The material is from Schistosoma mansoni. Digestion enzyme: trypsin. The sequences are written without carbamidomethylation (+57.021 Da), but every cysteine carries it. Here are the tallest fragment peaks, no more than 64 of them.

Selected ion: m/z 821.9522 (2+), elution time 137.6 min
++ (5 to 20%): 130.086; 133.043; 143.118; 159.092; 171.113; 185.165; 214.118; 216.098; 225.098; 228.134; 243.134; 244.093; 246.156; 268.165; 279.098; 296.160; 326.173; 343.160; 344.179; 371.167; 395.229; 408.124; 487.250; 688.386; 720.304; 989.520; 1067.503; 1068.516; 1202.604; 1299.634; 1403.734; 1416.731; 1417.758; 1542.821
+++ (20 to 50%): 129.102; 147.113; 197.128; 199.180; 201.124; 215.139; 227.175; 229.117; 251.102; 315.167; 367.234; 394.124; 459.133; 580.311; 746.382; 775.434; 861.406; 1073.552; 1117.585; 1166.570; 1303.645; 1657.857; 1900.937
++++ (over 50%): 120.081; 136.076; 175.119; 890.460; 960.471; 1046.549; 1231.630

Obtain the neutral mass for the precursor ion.
1641.890 Da = 2 × (m/z − 1.00728).

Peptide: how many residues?
14 residues in total.

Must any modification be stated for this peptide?
None.

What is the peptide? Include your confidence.
ILLTEIVDNQELSR, very strong

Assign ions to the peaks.
175.12 (y1); 960.47 (y8); 227.18 (b2); 1303.65 (y11); 199.18 (a2); 746.38 (y6); 861.41 (y7); 1073.55 (y9); 1202.60 (y10); 487.25 (y4-NH3); 326.17 (internal LTE-H2O); 344.18 (internal LTE); 1416.73 (y12)

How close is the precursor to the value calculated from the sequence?
Taking 821.9542 as the calculated m/z, the error equals -2.4 ppm.

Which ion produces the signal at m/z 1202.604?
The peak at m/z 1202.604 is the ion y10, which here means the last 10 residues (EIVDNQELSR), charge 1+.

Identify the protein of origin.
Eukaryotic translation initiation factor 3 subunit H (A0A3Q0KV84), residues 206 to 219.

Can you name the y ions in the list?
y1, y6, y7, y8, y9, y10, y11 and y12.